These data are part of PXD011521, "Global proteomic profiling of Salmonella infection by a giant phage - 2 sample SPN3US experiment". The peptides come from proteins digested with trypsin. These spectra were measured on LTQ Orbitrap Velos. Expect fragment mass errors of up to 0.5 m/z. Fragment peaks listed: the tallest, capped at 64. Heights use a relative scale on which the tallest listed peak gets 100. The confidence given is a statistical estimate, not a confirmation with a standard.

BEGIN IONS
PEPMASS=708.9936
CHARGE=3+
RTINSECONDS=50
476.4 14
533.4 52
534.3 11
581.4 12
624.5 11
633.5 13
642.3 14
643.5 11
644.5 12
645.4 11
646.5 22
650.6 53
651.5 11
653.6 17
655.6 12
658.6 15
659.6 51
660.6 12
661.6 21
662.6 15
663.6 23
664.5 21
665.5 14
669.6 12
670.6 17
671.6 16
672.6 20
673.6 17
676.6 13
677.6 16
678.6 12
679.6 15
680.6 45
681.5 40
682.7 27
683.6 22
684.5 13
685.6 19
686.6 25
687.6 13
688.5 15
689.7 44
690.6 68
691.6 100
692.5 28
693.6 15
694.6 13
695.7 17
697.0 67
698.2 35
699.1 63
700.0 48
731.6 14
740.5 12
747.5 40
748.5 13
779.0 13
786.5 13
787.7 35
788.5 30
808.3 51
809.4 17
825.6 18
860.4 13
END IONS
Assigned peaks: y5+ (533.4), b7+ (808.3), y13++ (659.6), y7+ (747.5), y6+ (646.5), b16++ (825.6), b7+ 13C (809.4), y4+ (476.4), y7+ 13C (748.5), b12++ (633.5), b14++ (740.5), y5+ 13C (534.3)
Top candidate: MM[+15.9949]SGQEQPDSGTITLGETVK
Assignment confidence: 0.55
Not ruled out: M[+15.9949]MSGQEQPDSGTITLGETVK (confidence 0.35)
The doubt is over which residue is modified.
Precursor neutral mass: 2123.959 Da